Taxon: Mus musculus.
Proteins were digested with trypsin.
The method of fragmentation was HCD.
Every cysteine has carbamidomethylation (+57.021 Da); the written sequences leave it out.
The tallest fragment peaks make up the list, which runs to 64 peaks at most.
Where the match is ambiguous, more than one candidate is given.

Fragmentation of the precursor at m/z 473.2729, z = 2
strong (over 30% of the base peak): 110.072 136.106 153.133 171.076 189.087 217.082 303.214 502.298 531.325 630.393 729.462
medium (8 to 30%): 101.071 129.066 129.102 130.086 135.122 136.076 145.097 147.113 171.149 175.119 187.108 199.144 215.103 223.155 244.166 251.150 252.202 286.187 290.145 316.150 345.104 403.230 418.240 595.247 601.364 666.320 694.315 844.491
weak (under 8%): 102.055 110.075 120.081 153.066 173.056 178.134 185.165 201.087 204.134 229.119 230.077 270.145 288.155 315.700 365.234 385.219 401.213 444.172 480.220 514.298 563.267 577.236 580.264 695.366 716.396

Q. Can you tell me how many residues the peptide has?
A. Number of residues: 8.

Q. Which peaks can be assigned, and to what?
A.
y1+ 147.113
y2+ 303.214
y3+ 418.240
y4+ 531.325
y5+ 630.393
y5++ 315.700
y6+ 729.462
y6++ 365.234
y7+ 844.491
b2+ 217.082
b3+ 316.150
y1-H2O+ 129.102
y1-NH3+ 130.086
y2-NH3+ 286.187
y3-NH3+ 401.213
y4-NH3+ 514.298
a2+ 189.087
a3+ 288.155
internal VV-CO 171.149
internal DV-CO 187.108
internal VV 199.144
internal DV 215.103
internal ID 229.119
internal IDR 385.219

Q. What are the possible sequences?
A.
  TDVVIDRK (99%)